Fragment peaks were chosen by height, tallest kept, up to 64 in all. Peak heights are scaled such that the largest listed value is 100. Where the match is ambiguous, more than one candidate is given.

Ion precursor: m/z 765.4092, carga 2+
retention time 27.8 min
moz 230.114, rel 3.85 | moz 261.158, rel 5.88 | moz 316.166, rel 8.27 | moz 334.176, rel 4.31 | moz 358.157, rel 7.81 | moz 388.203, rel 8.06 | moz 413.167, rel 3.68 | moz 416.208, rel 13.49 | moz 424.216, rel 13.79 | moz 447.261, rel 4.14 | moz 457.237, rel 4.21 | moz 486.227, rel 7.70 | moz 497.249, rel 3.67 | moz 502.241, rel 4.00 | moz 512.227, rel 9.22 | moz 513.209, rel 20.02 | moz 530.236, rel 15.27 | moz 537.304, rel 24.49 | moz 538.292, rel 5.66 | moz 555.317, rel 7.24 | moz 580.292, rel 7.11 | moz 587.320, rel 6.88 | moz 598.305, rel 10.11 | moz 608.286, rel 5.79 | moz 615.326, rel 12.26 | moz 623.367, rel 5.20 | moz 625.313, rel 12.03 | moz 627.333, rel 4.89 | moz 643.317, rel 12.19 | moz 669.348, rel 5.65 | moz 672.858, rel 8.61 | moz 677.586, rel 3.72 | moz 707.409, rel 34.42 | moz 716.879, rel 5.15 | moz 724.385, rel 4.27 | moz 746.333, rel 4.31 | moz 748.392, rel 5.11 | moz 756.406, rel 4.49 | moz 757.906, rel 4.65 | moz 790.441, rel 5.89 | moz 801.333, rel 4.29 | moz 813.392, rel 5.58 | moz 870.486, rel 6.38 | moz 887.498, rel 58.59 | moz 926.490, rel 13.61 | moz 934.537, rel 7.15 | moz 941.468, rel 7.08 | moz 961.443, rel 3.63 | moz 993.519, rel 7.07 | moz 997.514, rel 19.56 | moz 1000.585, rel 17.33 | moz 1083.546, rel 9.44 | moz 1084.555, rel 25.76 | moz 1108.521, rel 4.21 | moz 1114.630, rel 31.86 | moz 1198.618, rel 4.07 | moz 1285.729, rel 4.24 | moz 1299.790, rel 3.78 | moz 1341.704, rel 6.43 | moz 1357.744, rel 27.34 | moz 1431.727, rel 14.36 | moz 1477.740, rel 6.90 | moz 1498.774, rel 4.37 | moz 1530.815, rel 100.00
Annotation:
  261.158 y2
  887.498 y7
  1000.585 y8
  1357.744 y11
  530.236 b4
  643.317 b5
  756.406 b6
  1198.618 b9
  870.486 y7-NH3
  512.227 b4-H2O
  513.209 b4-NH3
  625.313 b5-H2O
Suggested sequence: [Carbamidomethyl]-DRNSILWQKANK
Estimated confidence: leaning
Other contenders: D[Carbamidomethyl]RNSILWQKANK - doubtful
The fragments leave the site open.
Protein's organism: Homo sapiens; Observed mass: 1528.804 Da

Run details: The biological source of the sample is Homo sapiens. Digest: trypsin. What were the spectra measured on? maXis.